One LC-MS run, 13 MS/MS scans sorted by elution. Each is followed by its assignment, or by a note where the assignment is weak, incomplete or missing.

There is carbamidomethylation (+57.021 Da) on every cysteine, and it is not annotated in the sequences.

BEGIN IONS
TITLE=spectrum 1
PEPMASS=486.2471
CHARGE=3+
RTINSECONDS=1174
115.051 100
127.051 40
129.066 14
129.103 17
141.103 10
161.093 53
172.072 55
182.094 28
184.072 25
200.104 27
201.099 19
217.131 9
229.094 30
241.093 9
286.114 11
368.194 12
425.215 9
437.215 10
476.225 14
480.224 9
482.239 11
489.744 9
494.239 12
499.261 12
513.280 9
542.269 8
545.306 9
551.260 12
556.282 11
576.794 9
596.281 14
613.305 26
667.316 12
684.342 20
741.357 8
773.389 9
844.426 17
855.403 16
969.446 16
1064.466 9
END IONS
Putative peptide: unassigned

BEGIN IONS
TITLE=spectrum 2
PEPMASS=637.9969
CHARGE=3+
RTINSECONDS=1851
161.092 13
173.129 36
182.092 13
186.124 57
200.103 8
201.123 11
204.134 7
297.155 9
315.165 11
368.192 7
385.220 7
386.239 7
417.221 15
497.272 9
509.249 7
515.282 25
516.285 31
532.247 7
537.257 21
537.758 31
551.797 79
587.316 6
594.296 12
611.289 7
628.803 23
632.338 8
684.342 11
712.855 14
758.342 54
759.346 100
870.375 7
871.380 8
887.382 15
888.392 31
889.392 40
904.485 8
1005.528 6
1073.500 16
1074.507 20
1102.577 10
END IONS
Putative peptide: unassigned
Seems to contain ions of: SLGKEPEDQNR, 2+, precursor 636.81. Ions: b(2) 201.123, b(4) 386.239, y(3) 417.221, b(5) 515.282, y(4) 532.247, y(6) 758.342, y(7) 887.382

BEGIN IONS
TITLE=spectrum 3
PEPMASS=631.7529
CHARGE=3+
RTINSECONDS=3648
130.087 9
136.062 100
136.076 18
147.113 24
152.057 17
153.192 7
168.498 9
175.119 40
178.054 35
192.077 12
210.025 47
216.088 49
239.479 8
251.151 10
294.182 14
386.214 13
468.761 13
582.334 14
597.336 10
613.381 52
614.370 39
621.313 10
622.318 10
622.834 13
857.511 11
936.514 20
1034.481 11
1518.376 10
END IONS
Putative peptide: no peptide assigned

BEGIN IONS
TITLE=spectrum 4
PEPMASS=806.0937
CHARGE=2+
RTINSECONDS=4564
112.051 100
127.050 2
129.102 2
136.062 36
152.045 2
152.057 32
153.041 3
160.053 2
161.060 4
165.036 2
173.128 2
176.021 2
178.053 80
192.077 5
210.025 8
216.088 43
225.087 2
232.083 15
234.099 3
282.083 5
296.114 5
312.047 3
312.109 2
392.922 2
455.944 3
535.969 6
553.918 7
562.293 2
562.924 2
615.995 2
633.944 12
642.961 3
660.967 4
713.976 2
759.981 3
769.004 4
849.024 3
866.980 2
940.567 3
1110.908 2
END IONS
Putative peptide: no reliable match

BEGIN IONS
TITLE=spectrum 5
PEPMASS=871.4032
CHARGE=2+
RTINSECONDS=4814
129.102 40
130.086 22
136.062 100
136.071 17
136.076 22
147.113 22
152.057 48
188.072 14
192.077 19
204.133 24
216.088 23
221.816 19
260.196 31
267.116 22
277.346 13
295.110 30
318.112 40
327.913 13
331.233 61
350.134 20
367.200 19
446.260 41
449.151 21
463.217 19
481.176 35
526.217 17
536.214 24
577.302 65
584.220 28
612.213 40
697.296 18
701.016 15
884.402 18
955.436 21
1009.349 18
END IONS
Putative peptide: not identified

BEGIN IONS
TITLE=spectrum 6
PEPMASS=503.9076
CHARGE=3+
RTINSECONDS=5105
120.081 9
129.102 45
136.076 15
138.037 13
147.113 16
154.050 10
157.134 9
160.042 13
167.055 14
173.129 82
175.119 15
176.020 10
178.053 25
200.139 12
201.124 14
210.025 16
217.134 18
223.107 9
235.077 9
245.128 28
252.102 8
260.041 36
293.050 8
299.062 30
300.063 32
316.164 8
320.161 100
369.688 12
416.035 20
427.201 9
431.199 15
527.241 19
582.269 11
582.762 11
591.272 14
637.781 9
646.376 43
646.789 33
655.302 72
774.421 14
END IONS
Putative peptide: INDGEKDYEVEAK
Confidence: 55%
Matched peaks:
320.161	b(6)-H2O++
129.102	y(1)-H2O
646.789	b(11)++
147.113	y(1)
136.076	Imm-Y
201.124	y(2)-NH3
369.688	y(6)++
200.139	a(2)
582.269	b(10)++
637.781	b(11)-H2O++
427.201	y(7)++

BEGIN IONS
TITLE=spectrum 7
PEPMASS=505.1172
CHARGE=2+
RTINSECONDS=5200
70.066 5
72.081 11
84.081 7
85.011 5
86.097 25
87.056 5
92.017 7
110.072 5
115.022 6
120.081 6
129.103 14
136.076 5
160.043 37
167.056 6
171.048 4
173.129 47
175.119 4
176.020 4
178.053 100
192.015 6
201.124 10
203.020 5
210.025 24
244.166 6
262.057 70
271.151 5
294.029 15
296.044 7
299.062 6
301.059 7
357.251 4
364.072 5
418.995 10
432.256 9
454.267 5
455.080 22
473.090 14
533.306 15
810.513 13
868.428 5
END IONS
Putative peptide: no peptide assigned

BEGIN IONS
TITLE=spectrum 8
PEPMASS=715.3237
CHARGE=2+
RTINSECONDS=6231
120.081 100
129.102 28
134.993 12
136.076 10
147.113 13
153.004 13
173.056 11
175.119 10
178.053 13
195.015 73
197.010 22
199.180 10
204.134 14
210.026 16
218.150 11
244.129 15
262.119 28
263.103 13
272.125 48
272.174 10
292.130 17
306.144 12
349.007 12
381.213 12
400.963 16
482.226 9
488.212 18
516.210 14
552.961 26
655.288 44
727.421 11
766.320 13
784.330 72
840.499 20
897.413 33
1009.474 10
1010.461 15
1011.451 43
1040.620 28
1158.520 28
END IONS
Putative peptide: none found

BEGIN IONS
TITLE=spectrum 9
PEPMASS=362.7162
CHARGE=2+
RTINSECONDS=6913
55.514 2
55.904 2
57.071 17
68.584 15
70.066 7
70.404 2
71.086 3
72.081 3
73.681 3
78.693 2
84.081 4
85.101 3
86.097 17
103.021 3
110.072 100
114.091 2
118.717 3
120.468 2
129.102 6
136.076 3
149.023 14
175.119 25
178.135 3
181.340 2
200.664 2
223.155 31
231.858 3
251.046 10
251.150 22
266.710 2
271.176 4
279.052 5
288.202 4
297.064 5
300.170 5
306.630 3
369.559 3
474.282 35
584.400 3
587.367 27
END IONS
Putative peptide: not identified

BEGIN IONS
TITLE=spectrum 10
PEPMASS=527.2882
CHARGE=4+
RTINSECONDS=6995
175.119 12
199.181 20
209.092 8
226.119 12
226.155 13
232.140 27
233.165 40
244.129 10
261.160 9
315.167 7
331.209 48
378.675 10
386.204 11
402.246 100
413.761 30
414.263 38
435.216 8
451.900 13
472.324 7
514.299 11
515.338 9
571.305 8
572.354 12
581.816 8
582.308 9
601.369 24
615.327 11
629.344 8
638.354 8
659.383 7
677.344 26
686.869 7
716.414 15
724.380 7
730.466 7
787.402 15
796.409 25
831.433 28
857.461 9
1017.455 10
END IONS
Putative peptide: unidentified

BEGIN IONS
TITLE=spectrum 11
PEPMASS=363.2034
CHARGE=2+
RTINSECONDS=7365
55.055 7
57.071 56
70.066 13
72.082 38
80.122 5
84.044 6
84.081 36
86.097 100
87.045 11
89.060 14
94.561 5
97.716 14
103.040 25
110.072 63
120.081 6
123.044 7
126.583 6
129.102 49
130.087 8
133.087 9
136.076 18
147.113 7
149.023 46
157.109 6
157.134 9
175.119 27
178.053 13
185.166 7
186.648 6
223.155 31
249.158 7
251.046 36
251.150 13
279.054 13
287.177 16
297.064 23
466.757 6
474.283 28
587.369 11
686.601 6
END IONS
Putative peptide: no reliable match

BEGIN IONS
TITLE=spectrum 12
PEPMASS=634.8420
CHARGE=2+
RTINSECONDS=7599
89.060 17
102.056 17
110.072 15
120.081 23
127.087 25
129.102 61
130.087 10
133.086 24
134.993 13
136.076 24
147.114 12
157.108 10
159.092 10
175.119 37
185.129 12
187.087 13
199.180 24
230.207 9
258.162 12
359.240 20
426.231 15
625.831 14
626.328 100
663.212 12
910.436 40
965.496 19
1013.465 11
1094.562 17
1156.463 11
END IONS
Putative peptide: RFYNLSEIAR
Confidence: 55%
Matched peaks:
626.328	parent-NH3++
910.436	b(7)
175.119	y(1)
136.076	Imm-Y
120.081	Imm-F
359.240	y(3)
965.496	y(8)
1094.562	b(9)
102.056	Imm-E
625.831	parent-H2O++
185.129	IA internal
157.108	y(1)-H2O

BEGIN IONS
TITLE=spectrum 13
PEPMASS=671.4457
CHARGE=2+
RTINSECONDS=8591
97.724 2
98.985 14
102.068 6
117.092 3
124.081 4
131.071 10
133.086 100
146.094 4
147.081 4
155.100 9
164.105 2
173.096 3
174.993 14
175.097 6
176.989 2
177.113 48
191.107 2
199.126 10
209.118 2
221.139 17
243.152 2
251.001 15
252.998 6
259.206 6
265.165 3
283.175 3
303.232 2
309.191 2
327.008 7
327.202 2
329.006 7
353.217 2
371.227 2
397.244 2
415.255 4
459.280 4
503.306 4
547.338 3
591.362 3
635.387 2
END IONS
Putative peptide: not identified

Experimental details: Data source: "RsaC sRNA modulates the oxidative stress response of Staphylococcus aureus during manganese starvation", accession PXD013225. Organism: Staphylococcus aureus. Sample details: material: cytoplasmic proteins; method: label-free nanoLC-MS/MS. Proteolysis: trypsin.